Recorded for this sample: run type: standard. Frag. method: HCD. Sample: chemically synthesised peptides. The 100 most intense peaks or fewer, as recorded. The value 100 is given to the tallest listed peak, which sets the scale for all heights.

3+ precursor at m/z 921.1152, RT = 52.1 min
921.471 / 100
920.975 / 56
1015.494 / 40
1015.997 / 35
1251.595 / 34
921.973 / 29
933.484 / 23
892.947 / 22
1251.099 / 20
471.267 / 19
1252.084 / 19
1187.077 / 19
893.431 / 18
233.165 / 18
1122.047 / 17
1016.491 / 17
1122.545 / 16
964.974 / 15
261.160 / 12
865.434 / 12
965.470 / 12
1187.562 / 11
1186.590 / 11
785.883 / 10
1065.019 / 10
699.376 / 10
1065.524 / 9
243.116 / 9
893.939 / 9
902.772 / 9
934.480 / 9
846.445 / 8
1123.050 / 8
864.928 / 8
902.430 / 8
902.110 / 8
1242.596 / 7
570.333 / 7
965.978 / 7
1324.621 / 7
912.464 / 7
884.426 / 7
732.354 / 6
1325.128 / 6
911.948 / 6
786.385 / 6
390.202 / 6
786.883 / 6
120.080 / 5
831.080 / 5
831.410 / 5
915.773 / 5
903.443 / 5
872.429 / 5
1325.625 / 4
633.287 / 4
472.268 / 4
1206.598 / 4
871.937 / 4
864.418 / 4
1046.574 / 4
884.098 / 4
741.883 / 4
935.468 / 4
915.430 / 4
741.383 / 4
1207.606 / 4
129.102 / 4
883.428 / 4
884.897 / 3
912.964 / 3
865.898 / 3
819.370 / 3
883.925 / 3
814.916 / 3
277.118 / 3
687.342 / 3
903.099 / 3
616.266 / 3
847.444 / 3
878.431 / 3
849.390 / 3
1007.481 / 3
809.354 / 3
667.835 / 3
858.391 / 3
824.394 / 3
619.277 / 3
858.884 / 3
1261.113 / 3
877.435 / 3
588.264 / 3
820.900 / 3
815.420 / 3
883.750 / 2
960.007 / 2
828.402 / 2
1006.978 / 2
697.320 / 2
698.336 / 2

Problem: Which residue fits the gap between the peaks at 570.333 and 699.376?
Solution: Gap: 129.043 | Match: glutamate (E) | Residue mass: 129.043

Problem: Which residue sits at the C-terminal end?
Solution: Arginine (R).

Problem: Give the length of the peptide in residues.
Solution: The peptide is 23 residues long.

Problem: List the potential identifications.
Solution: {"IFEENVTGENFFKC[Carbamidomethyl]ISFEVPQAR": "high"}

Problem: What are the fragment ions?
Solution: imm(F) 120.08, a(2) 233.17, b(2) 261.16, internal FE 277.12, b(3) 390.20, y(4) 471.27, y(4) isotope 472.27, y(5) 570.33, b(5)-NH3 616.27, b(5) 633.29, y(11)(2+) 667.84, y(6) 699.38, b(6) 732.35, y(12)(2+) 741.38, y(12)(2+) isotope 741.88, y(13)(2+) 814.92, y(13)(2+) isotope 815.42, y(7) 846.45, y(7) isotope 847.44, b(14)-H2O(2+) 849.39, b(14)(2+) 858.39, y(14)(2+) 871.94, prec-NH3(3+) 915.43, y(8) 933.48, y(8) isotope 934.48, y(16)(2+) 964.97, y(16)(2+) isotope 965.47, y(16)(2+) 2nd isotope 965.98, y(17)-NH3(2+) 1006.98, y(17)-NH3(2+) isotope 1007.48, y(17)(2+) 1015.49, y(17)(2+) isotope 1016.00, y(17)(2+) 2nd isotope 1016.49, y(9) 1046.57, y(18)(2+) 1065.02, y(18)(2+) isotope 1065.52, y(19)(2+) 1122.05, y(19)(2+) isotope 1122.55, y(19)(2+) 2nd isotope 1123.05, y(20)(2+) 1186.59, y(10) 1206.60, y(10) isotope 1207.61, y(21)-NH3(2+) 1242.60, y(21)(2+) 1251.10, y(21)(2+) isotope 1251.60, y(22)(2+) 1324.62, y(22)(2+) isotope 1325.13, y(22)(2+) 2nd isotope 1325.63

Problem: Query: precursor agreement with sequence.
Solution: m/z calculated: 921.1145. Resulting error: +0.7 ppm.

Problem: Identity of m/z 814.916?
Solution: What appears at m/z 814.916 is y(13)(2+), namely the last 13 residues (FFKCISFEVPQAR), charge 2+.